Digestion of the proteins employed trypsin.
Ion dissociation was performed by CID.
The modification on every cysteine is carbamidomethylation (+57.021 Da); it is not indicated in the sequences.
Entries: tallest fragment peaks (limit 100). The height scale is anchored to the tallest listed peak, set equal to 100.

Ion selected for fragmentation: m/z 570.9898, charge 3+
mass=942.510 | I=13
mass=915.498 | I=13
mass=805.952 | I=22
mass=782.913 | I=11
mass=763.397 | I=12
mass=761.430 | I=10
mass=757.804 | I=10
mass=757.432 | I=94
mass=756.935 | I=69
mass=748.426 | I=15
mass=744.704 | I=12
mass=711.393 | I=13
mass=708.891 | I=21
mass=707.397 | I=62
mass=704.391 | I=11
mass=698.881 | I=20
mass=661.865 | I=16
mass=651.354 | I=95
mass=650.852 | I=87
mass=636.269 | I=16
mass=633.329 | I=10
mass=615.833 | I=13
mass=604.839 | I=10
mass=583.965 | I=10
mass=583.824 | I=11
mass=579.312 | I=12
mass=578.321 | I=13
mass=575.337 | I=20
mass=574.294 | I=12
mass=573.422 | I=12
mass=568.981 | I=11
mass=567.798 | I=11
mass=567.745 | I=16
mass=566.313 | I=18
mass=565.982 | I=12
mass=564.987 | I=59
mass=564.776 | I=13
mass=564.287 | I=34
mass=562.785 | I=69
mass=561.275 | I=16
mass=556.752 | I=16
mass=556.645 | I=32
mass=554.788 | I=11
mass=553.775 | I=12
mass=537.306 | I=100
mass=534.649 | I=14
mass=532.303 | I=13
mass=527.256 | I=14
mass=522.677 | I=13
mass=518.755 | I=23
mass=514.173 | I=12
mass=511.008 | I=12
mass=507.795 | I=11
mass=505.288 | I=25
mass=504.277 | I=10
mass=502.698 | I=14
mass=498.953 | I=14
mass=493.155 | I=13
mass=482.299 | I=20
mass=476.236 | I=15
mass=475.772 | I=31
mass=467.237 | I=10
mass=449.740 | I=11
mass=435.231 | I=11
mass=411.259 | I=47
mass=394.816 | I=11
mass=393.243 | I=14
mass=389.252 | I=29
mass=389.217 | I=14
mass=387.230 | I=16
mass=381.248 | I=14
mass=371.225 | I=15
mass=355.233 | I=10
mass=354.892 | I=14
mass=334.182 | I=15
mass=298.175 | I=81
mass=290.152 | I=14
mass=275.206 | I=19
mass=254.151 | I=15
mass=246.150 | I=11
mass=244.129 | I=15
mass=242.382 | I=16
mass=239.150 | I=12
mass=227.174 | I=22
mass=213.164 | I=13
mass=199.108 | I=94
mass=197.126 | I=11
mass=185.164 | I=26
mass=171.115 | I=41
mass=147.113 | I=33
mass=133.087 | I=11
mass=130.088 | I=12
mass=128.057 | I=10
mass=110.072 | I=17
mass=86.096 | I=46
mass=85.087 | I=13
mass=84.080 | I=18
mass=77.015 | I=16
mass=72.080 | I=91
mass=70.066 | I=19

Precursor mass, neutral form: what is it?
1709.948 Da, found by subtracting 1.00728 from the m/z and multiplying the difference by 3.

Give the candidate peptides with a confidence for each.
TPVLAAFLHGISN(+0.98)NKK (fairly high, 90%); alternatively TPVLAAFLHGISNN(+0.98)KK (very low, 10%)
The site of the modification is ambiguous.

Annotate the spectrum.
70.066 (imm P) | 72.080 (imm V) | 84.080 (imm K-NH3) | 86.096 (imm L/I) | 110.072 (imm H) | 130.088 (y1-NH3) | 147.113 (y1) | 171.115 (a2) | 199.108 (b2) | 244.129 (y4-NH3++) | 275.206 (y2) | 290.152 (internal AAF) | 298.175 (b3) | 355.233 (internal VLAA) | 381.248 (internal PVLA) | 389.252 (y3) | 393.243 (b4-H2O) | 411.259 (b4) | 449.740 (y8++) | 475.772 (b9++) | 482.299 (b5) | 504.277 (y4) | 537.306 (y15+++) | 564.987 (p-H2O+++) | 574.294 (y5-NH3) | 650.852 (y12++) | 651.354 (y12++ isotope) | 661.865 (b13++) | 698.881 (y13-NH3++) | 704.391 (y6) | 707.397 (y13++) | 748.426 (y14-NH3++) | 756.935 (y14++) | 757.432 (y14++ isotope) | 761.430 (y7) | 782.913 (b15++)